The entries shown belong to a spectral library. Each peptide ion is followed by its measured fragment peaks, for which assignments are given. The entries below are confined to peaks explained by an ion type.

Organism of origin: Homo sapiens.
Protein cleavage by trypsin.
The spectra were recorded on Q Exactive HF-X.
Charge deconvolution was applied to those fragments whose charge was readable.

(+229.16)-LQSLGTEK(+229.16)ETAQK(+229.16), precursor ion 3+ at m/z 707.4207
101.071;0.01 imm(Q)
230.170;0.31 whole tag
315.259;0.06 a1
343.254;0.09 b1
376.276;0.06 y1
471.313;0.05 b2
504.335;0.05 y2
558.345;0.05 b3
575.373;0.03 y3
643.437;0.01 a4
671.430;0.04 b4
676.420;0.06 y4
728.451;0.02 b5
805.463;0.04 y5
958.540;0.02 b7
1162.722;0.05 y6
1315.803;0.02 b8
1416.849;0.03 a9
1444.843;0.04 b9
1449.833;0.06 y9
1517.896;0.01 a10
1545.897;0.03 b10
1562.919;0.02 y10
1616.931;0.02 b11
1649.947;0.06 y11
1744.984;0.04 b12
1759.992;0.05 y12-H2O
1778.009;0.08 y12
2120.257;1.00 prec
Conf.: firm

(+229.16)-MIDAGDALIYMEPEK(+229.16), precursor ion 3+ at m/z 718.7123
102.055;0.04 imm(E)
104.053;0.03 imm(M)
136.076;0.27 imm(Y)
173.056;0.02 int GD
187.071;0.02 int DA
199.108;0.03 int EP-CO
209.092;0.03 int EP-H2O
227.103;0.02 int EP
230.170;0.45 whole tag
244.093;0.03 int DAG
249.160;0.02 int IY-CO
261.090;0.04 int ME
267.116;0.14 int YM-CO
277.155;0.03 int IY
295.111;0.06 int YM
361.210;0.05 b1
376.276;0.41 y1
474.296;0.05 b2
487.307;0.03 y2-H2O
505.318;0.14 y2
589.322;0.19 b3
602.371;1.00 y3
660.359;0.11 b4
713.402;0.08 y4-H2O
731.414;0.13 y4
832.408;0.61 b6
862.454;0.10 y5
875.451;0.03 a7
903.444;0.84 b7
988.535;0.06 a8
1016.528;0.52 b8
1025.519;0.08 y6
1129.611;0.12 b9
Conf.: firm